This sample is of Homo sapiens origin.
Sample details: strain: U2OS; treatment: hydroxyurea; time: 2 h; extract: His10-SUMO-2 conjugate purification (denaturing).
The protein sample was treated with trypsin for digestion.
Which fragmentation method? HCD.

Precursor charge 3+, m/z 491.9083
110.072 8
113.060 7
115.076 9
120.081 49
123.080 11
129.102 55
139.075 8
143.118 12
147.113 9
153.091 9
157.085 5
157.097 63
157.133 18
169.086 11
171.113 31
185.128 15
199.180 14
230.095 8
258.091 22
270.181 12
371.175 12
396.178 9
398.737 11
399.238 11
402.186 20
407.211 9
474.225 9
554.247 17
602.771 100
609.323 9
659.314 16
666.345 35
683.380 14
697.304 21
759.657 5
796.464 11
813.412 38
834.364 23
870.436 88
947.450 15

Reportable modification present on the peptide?
Affirmative: carbamylation on the N-terminus, carbamidomethylation on C4 and carbamidomethylation on C9.

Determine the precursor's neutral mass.
The neutral mass is 1472.703 Da, from (m/z − 1.00728) × 3.

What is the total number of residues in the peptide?
The peptide is 11 residues long.

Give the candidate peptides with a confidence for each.
[Carbamyl]-LLPC[Carbamidomethyl]LHSFC[Carbamidomethyl]QR - 99%

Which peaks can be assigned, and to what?
110.072 imm H | 120.081 imm F | 129.102 a1 | 157.097 b1 | 230.095 PC[Carbamidomethyl]-CO internal | 258.091 PC[Carbamidomethyl] internal | 270.181 b2 | 371.175 LPC[Carbamidomethyl] internal | 402.186 y9^3 | 474.225 y7^2 | 554.247 y8^2 | 602.771 y9^2 | 659.314 y10^2 | 697.304 y5 | 834.364 y6 | 947.450 y7